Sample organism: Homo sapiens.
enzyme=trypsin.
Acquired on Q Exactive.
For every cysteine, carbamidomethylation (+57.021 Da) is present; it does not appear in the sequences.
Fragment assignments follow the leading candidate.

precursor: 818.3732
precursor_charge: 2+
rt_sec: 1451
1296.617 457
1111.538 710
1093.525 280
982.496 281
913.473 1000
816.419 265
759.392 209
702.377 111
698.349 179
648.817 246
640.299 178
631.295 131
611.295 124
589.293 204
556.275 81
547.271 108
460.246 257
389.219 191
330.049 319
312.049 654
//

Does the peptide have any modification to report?
Yes, the following: phosphorylation on S7.

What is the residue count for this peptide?
The peptide is 17 residues long.

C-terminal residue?
K (lysine).

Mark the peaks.
y4 (389.219) | y5 (460.246) | b6 (556.275) | y6 (589.293) | y14-H3PO4++ (648.817) | y15-H3PO4++ (698.349) | y7 (702.377) | y8 (759.392) | y9 (816.419) | y10 (913.473) | y11-H3PO4 (982.496) | y12-H3PO4 (1111.538) | y14-H3PO4 (1296.617)

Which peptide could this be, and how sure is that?
1) AAVGQES(ph)PGGLEAGNAK	firm

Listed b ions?
b6.

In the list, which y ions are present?
y4, y5, y6, y7, y8, y9 and y10.

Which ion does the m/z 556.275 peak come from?
The ion observed at m/z 556.275 is b6. It represents the first 6 residues (AAVGQE), charge 1+.